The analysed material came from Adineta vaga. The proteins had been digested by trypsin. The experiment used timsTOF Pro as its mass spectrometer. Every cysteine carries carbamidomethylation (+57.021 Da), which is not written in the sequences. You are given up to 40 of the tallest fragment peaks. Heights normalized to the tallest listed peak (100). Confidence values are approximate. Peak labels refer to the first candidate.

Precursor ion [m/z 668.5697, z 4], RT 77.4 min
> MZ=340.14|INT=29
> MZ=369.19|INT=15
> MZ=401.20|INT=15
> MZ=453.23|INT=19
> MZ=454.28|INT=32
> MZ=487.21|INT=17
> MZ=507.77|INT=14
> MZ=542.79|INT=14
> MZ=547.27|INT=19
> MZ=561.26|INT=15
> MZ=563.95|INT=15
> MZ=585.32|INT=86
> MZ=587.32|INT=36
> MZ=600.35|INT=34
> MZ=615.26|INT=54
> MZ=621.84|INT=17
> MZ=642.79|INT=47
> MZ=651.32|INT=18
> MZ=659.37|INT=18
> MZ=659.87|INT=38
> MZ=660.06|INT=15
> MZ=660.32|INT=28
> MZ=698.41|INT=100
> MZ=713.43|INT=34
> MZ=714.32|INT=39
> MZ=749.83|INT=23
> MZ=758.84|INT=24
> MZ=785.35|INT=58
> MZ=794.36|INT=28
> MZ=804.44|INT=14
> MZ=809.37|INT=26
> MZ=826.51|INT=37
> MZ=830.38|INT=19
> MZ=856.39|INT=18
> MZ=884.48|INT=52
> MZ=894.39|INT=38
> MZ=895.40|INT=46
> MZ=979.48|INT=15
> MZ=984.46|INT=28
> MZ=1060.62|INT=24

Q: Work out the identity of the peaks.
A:
453.23,LMHA internal
454.28,y4
542.79,y9^2
561.26,b10^2
585.32,y5
615.26,b5
642.79,b11^2
698.41,y6
714.32,b6
749.83,b13-H2O^2
758.84,b13^2
785.35,b7
794.36,b14^2
809.37,b21^3
856.39,b8
884.48,y7
894.39,b16^2
979.48,y17^2
984.46,b9

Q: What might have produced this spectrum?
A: AHNYEVAAQHYMTAAEWLMHAVK (99%)

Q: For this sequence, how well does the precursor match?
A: Error in ppm: +1.0 (calculated m/z 668.5691).

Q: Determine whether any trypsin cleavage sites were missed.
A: No missed sites.

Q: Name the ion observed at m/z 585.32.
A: The peak at m/z 585.32 belongs to y5, i.e. the last 5 residues (MHAVK), charge 1+.

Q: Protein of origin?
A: Vesicle-fusing ATPase (IZO911_LOCUS32694, A0A815ITL5, Adineta steineri), residues 25 to 47.